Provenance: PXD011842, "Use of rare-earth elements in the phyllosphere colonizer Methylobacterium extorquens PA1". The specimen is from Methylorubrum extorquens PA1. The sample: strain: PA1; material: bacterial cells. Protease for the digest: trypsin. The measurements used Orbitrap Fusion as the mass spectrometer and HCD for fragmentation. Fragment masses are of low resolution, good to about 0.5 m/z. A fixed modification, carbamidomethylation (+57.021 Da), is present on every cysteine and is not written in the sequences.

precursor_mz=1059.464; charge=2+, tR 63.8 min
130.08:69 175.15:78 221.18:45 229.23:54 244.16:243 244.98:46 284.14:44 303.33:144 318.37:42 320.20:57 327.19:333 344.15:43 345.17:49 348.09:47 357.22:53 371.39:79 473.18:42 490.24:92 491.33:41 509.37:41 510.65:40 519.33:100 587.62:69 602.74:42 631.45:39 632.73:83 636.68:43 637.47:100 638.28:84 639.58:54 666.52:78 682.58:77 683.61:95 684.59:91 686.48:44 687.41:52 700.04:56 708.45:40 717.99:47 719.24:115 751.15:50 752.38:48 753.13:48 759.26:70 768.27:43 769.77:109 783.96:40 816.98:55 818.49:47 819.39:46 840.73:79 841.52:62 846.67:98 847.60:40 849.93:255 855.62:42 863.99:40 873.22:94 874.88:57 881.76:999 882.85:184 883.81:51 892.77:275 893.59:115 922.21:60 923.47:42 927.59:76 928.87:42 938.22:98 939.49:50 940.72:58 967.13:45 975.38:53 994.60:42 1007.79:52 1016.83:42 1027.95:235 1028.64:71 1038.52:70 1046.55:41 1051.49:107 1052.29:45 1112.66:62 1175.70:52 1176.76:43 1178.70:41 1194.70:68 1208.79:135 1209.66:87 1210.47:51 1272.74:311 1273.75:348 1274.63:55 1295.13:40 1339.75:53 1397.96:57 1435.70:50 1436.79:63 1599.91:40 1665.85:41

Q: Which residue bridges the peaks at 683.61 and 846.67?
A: Gap: 163.06 | Match: tyrosine (Y) | Residue mass: 163.06

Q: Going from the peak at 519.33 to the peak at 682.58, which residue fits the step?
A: The separation is 163.25, consistent with tyrosine (Y) at residue mass 163.06.

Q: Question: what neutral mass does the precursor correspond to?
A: In daltons, 2116.913, from (m/z − 1.00728) × 2.

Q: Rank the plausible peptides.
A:
* WGLPNDYPM(+15.99)TSASYSEQR, probability 99%

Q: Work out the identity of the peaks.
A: 881.76 = y15^2+ | 1272.74 = y11 | 244.16 = b2 | 303.33 = y2 | 769.77 = y6 | 519.33 = y4 | 938.22 = y16^2+ | 846.67 = b7 | 683.61 = b6 | 840.73 = y7 | 175.15 = y1 | 666.52 = b6-NH3 | 682.58 = y5 | 927.59 = y8 | 1028.64 = y9 | 1436.79 = b13 | 357.22 = b3 | 1175.70 = y10 | 1435.70 = y12 | 818.49 = a7 | 1176.76 = y10 13C | 1599.91 = b14 | 847.60 = b7 13C

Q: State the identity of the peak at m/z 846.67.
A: The annotation at m/z 846.67 is b7, which stands for the first 7 residues (WGLPNDY), charge 1+.

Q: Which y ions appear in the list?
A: y1, y2, y4, y5, y6, y7, y8, y9, y10, y11, y12, y15 and y16.

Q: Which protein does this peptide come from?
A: MucR family transcriptional regulator (BK022_13620, A0A1S1P548), residues 108 to 125.